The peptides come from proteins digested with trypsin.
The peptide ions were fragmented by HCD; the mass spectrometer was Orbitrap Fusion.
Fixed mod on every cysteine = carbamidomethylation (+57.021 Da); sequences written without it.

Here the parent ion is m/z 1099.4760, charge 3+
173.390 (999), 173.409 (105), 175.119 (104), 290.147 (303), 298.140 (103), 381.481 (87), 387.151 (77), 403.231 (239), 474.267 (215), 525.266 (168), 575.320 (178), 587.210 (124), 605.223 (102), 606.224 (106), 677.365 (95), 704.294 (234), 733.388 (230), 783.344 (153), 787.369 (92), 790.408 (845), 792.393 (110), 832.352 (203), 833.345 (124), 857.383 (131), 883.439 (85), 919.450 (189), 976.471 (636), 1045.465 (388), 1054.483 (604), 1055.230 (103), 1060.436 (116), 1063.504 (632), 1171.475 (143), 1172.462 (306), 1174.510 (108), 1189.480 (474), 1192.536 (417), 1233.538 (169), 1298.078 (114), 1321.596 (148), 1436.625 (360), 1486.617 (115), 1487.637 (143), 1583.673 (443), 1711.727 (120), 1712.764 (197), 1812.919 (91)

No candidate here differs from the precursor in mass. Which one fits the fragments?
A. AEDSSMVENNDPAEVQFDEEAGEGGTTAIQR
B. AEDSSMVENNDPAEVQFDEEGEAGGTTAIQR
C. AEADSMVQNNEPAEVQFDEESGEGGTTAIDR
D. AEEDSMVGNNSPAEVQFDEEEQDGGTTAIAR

Option: C; peptide: AEADSMVQNNEPAEVQFDEESGEGGTTAIDR. Match counts for b and y ions: 1 for A, 1 for B, 23 for C and 1 for D.

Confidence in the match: confident, 99%
Marked peaks:
175.119  y1 +R
290.147  y2 +D
403.231  y3 +I
474.267  y4 +A
575.320  y5 +T
733.388  y7 +GT
790.408  y8 +G
919.450  y9 +E
976.471  y10 +G
1063.504  y11 +S
1192.536  y12 +E
1321.596  y13 +E
1436.625  y14 +D
1583.673  y15 +F
1711.727  y16 +Q
1054.483  y20++
387.151  b4
605.223  b6 +SM
704.294  b7 +V
832.352  b8 +Q
1060.436  b10 +NN
1189.480  b11 +E
1486.617  b14 +PAE
783.344  y15-H2O++
1045.465  y20-H2O++
587.210  b6-H2O
1171.475  b11-H2O
1172.462  b11-NH3
298.140  int. EPA
525.266  int. PAEVQ